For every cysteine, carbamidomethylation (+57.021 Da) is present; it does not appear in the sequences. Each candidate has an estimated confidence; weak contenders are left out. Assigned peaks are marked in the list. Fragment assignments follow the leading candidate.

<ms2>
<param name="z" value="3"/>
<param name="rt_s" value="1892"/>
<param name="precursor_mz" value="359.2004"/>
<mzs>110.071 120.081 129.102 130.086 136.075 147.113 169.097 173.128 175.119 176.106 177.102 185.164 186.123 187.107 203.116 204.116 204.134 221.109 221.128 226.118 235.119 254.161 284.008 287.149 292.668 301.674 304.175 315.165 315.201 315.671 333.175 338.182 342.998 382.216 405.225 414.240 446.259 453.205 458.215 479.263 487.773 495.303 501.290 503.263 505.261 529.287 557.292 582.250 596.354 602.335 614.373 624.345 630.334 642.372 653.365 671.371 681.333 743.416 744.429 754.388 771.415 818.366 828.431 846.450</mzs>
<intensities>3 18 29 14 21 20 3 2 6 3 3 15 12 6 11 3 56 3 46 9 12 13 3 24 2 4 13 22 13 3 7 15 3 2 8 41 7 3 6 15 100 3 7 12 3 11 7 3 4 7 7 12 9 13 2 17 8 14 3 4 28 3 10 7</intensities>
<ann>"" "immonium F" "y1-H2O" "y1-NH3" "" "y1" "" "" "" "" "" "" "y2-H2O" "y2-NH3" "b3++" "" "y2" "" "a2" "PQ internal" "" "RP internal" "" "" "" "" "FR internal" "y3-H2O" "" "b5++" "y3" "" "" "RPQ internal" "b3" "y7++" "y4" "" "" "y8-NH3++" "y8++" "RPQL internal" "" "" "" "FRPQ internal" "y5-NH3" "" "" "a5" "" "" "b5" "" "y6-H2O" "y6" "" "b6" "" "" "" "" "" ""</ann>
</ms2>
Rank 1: TFRPQLEGK (prob. 99%)
Molecular formula: C48H78N14O14; Theoretical neutral mass: 1074.5822 Da; Precursor error: -2.6 ppm; Explained intensity: 66%; Bond coverage: 7 of 8; Source protein: Nucleoplasmin-2 (NPM2, Q86SE8); Location: 31-39; Measured neutral mass: 1074.579 Da; Stretches of unproven order: P4-Q5

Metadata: Material from Homo sapiens was analysed. The experiment used HCD for fragmentation.